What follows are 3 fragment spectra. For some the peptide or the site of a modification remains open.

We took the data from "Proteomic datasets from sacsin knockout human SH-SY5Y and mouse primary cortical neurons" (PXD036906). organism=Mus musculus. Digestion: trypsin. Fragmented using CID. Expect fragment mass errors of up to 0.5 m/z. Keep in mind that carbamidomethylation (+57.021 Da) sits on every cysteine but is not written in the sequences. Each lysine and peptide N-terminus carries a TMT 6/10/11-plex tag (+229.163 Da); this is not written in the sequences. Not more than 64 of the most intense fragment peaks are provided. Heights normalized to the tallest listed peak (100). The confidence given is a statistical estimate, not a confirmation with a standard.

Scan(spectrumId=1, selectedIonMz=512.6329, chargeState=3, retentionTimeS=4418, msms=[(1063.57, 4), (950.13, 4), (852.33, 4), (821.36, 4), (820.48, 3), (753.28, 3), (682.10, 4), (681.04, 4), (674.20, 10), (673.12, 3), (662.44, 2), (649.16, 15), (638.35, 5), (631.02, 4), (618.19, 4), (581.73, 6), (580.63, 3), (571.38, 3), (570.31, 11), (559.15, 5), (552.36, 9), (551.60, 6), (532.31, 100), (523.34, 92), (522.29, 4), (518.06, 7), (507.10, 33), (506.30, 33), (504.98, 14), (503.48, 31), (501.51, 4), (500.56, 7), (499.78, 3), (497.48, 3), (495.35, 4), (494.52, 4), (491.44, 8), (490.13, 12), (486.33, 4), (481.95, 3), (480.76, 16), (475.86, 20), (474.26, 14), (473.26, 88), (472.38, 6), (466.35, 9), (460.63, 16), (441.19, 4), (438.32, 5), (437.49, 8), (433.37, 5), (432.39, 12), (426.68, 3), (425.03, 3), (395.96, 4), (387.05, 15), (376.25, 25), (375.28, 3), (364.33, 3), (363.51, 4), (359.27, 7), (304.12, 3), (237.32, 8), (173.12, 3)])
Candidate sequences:
1) ENFTQTLPK | 0.50
Fragment assignments: y1 376.25 | y2 or b2 473.26 | b6 2+ 475.86 | b7-H2O 2+ or y7-H2O 2+ 523.34 | y7 2+ or b7 2+ 532.31

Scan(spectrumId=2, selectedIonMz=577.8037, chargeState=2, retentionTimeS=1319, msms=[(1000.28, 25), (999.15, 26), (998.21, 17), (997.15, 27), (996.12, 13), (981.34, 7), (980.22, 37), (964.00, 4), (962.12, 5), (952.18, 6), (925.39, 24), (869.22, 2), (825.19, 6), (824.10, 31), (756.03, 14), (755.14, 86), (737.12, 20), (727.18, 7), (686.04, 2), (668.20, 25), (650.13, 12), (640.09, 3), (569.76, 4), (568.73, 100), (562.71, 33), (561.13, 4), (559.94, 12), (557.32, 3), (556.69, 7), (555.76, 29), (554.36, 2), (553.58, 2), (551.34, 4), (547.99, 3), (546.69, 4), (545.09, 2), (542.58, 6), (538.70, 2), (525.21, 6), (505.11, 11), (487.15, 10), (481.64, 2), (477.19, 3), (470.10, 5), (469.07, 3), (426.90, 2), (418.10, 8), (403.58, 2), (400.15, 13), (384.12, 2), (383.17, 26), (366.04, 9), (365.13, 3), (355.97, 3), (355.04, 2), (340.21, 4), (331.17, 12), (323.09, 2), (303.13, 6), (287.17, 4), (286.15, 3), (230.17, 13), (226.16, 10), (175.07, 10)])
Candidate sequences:
1) TSSYSPQR | 0.99
Fragment assignments: y1 175.07 | b1 331.17 | y3-NH3 383.17 | y3-NH3 isotope 384.12 | y3 or b2-H2O 400.15 | b2 418.10 | y4-H2O 469.07 | y4-NH3 470.10 | a3 477.19 | y4 or b3-H2O 487.15 | b3 505.11 | prec-H2O 2+ 568.73 | y5 650.13 | b4 668.20 | a5 727.18 | y6 737.12 | b5 755.14 | b5 isotope 756.03 | y7 824.10 | y7 isotope 825.19 | b7 980.22 | b7 isotope 981.34

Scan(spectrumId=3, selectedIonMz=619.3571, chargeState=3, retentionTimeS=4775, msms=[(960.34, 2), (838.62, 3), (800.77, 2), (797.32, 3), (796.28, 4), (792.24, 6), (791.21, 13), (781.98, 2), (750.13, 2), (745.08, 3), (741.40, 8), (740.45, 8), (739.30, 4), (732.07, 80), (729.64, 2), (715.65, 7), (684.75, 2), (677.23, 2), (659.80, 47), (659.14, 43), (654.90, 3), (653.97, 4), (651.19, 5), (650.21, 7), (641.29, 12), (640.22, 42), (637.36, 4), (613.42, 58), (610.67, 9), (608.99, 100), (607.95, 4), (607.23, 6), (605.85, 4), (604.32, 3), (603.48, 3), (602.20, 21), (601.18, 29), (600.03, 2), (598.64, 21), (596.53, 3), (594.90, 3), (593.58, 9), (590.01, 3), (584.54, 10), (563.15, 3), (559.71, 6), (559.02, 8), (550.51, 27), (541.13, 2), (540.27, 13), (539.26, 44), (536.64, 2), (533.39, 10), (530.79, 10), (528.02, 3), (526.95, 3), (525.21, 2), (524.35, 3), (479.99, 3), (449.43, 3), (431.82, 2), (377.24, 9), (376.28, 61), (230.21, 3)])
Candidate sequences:
1) VDSFLPATGVTYK | 0.99
Fragment assignments: y1 376.28 | y1 isotope 377.24 | b8 2+ 530.79 | y8 2+ 533.39 | y2 539.26 | y2 isotope 540.27 | b9-H2O 2+ 550.51 | b10 2+ 608.99 | prec-H2O 3+ 613.42 | y3 640.22 | y3 isotope 641.29 | b11 2+ 659.80 | b12-H2O 2+ 732.07 | y4 739.30 | b5 791.21 | b5 isotope 792.24 | y5 796.28